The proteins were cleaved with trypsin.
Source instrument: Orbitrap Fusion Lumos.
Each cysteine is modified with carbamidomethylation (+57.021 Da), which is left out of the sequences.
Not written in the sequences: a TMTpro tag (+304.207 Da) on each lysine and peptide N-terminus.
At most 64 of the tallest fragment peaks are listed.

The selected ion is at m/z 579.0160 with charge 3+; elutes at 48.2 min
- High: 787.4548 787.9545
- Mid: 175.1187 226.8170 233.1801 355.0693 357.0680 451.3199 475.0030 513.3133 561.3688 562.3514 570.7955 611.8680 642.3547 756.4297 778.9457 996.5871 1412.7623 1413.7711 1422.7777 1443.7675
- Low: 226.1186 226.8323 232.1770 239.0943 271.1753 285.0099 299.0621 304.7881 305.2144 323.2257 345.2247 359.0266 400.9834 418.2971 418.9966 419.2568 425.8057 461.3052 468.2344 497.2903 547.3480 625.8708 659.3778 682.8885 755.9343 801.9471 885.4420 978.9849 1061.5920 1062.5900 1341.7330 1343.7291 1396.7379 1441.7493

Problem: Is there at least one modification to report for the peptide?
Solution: Yes. To report: deamidation on Q5.

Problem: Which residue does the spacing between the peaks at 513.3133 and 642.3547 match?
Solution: Observed 129.0414, residue mass 129.0426, matched to glutamine (Q) with deamidation.

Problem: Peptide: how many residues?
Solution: Number of residues: 9.

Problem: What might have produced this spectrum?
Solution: LKNEQ[+0.9840]PQIR
Assignment confidence: 99%

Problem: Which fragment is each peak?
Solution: 175.1187 y1, 271.1753 y2-NH3, 305.2144 tag ion, 418.2971 b1, 425.8057 b2++, 513.3133 y4, 547.3480 b4++, 611.8680 b5++, 642.3547 y5, 659.3778 y8++, 885.4420 y7

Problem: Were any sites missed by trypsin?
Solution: n = 1; after K2.

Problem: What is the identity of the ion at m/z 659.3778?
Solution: m/z 659.3778 is identified as y8++, representing the last 8 residues (KNEQPQIR), charge 2+.